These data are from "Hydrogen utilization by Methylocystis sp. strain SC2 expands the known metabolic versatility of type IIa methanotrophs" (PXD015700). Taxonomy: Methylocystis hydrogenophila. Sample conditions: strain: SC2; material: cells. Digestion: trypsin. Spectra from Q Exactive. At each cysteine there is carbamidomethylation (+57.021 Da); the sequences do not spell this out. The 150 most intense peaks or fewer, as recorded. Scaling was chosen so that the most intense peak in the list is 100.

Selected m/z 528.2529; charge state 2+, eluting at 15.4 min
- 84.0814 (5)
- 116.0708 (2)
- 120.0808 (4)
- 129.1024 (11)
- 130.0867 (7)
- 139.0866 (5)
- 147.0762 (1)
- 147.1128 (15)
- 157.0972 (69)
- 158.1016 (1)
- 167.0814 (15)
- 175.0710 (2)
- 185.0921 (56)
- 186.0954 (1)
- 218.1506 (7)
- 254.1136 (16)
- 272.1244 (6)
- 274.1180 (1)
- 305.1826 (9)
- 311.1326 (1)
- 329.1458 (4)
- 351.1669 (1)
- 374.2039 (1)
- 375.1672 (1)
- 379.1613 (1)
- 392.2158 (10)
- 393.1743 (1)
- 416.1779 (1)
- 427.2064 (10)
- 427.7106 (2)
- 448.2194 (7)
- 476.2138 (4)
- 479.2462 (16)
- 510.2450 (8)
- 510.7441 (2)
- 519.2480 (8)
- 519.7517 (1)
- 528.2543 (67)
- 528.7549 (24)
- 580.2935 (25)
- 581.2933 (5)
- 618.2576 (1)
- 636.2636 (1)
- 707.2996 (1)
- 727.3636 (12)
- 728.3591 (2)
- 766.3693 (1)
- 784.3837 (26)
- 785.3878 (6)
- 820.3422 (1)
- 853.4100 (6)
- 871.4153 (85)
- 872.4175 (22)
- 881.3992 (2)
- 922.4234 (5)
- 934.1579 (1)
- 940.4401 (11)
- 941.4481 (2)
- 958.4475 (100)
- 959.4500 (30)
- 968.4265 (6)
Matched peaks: 84.0814: immonium K-NH3 | 120.0808: immonium F | 129.1024: y1-H2O | 130.0867: y1-NH3 | 147.0762: int SS-CO | 147.1128: y1 | 157.0972: a2 | 158.1016: a2 isotope | 167.0814: b2-H2O | 175.0710: int SS | 185.0921: b2 | 186.0954: b2 isotope | 254.1136: b3-H2O | 272.1244: b3 | 305.1826: y3 | 311.1326: b4-H2O | 329.1458: b4 | 374.2039: y4-H2O | 379.1613: int SSGF | 392.2158: y4 | 393.1743: int SGFT | 427.2064: y9-H2O^2+ | 427.7106: y9-H2O^2+ isotope | 448.2194: a5 | 476.2138: b5 | 479.2462: y5 | 519.2480: prec-H2O^2+ | 519.7517: prec-H2O^2+ isotope | 528.2543: prec^2+ | 528.7549: prec^2+ isotope | 580.2935: y6 | 581.2933: y6 isotope | 727.3636: y7 | 766.3693: y8-H2O | 784.3837: y8 | 785.3878: y8 isotope | 853.4100: y9-H2O | 871.4153: y9 | 872.4175: y9 isotope | 940.4401: y10-H2O | 941.4481: y10-H2O isotope | 958.4475: y10 | 959.4500: y10 isotope
Ranked matches: {"PSSGFTSSTGK": "99%"}
Modified residues: none
Calculated mass: 1054.4931 Da
Backbone bonds with an ion: 9 of 10
Neutral mass: 1054.491 Da
Residues the ladder does not order: T9-G10